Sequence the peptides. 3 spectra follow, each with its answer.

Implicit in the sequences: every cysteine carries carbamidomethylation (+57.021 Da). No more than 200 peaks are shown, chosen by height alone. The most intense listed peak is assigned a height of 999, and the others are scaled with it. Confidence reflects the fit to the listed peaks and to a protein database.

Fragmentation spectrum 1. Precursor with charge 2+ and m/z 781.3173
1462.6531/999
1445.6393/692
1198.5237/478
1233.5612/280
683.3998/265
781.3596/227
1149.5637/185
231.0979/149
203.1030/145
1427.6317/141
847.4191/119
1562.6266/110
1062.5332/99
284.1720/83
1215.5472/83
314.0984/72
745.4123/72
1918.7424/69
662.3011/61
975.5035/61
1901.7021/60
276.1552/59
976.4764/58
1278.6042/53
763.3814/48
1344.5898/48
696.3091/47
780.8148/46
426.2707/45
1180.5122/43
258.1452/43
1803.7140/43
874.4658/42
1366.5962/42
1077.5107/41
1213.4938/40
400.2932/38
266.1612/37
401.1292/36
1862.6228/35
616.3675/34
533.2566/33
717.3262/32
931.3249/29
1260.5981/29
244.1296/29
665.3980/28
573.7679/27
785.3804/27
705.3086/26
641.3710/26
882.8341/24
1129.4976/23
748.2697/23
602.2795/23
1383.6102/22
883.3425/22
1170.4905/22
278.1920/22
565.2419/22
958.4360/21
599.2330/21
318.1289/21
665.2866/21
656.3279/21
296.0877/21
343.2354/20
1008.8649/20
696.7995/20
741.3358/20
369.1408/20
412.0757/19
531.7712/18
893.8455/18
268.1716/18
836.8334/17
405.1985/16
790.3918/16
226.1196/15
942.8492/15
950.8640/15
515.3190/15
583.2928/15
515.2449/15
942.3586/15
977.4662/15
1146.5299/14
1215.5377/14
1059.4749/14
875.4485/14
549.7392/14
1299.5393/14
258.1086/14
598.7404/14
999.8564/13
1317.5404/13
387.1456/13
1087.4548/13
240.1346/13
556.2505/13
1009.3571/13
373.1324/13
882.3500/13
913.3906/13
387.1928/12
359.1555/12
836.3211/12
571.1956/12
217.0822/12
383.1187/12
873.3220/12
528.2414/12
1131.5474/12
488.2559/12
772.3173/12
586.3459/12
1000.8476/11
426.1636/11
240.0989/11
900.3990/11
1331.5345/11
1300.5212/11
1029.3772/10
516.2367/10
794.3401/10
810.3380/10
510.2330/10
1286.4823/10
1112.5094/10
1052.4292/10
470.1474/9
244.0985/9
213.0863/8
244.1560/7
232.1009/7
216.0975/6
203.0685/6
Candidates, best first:
#1 TESS[Phospho]TEGKEQEEK (98%)
Modifications: phosphorylation on S4
Precursor mass error: +0.5 ppm
Share of listed intensity explained: 17%
Neutral mass: 1560.620 Da
What each peak is:
y2 276.1552
y3 405.1985
y4 533.2566
y5 662.3011
y6 790.3918
y7 847.4191
y9 1077.5107
y11 1331.5345
b2 231.0979
b3 318.1289
b9 1029.3772
b11 1286.4823
y2-H2O 258.1452
y3-H2O 387.1928
y4-H2O 515.2449
y4-NH3 516.2367
y8-H2O 958.4360
y10-H3PO4 1146.5299
y10-H3PO4++ 573.7679
y11-H3PO4 1233.5612
b2-H2O 213.0863
b4-H3PO4 387.1456
b10-H3PO4 1059.4749
b12-H3PO4 1317.5404
a2 203.1030
precursor-H2O++ 772.3173
b2 isotope 232.1009

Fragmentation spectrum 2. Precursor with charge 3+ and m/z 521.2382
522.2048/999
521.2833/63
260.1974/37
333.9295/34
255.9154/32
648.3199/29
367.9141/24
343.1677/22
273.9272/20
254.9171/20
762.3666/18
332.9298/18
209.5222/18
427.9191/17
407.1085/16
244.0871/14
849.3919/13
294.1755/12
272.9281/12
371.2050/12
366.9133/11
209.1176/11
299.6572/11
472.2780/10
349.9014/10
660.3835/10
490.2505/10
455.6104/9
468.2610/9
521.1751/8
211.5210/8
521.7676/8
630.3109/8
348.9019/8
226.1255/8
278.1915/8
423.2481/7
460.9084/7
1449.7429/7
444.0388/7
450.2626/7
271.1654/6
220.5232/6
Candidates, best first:
#1 RKS[Phospho]NFSNSADDIK (95%)
Modifications: phosphorylation on S3
Precursor mass error: -0.4 ppm
Share of listed intensity explained: 7%
Neutral mass: 1560.693 Da
What each peak is:
y2 260.1974
y4 490.2505
y6 648.3199
y7 762.3666
y8 849.3919
y6-H2O 630.3109

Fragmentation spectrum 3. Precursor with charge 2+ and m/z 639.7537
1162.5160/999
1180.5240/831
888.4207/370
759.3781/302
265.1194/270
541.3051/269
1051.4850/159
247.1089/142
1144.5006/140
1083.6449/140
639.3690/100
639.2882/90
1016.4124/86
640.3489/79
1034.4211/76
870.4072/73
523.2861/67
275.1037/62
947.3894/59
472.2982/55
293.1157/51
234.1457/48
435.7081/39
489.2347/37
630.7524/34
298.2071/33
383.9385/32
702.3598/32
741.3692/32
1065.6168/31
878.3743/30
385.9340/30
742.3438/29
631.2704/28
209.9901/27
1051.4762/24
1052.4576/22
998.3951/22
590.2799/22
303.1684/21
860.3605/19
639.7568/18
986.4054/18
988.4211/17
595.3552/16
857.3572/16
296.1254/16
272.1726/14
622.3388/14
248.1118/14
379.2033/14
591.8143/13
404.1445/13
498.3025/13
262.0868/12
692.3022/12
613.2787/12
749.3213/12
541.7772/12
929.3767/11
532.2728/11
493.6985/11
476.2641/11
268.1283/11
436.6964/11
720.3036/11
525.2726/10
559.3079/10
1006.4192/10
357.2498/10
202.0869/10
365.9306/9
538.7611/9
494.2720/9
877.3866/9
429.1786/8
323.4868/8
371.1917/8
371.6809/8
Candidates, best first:
#1 EYEGGRGES[Phospho]SK (95%)
Modifications: phosphorylation on S9
Precursor mass error: +0.3 ppm
Share of listed intensity explained: 28%
Neutral mass: 1277.493 Da
What each peak is:
y2 234.1457
y8 857.3572
y8++ 429.1786
y9 986.4054
y9++ 493.6985
b2 293.1157
b6 692.3022
b7 749.3213
b8 878.3743
y3-H3PO4 303.1684
y5-H3PO4 489.2347
y7-H3PO4 702.3598
y8-H3PO4 759.3781
y9-H3PO4 888.4207
y10-H3PO4 1051.4762
b2-H2O 275.1037
b3-H2O 404.1445
b8-H2O 860.3605
b9-H3PO4 947.3894
b10-H3PO4 1034.4211
a2 265.1194
precursor-H2O++ 630.7524
precursor++ 639.7568

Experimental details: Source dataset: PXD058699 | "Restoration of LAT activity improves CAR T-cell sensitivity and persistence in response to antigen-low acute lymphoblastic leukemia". The sample under study is from Homo sapiens. Enzyme: trypsin. The peptides were measured on Q Exactive HF-X. Fragment peaks have been charge-reduced to 1+ wherever their charge could be determined.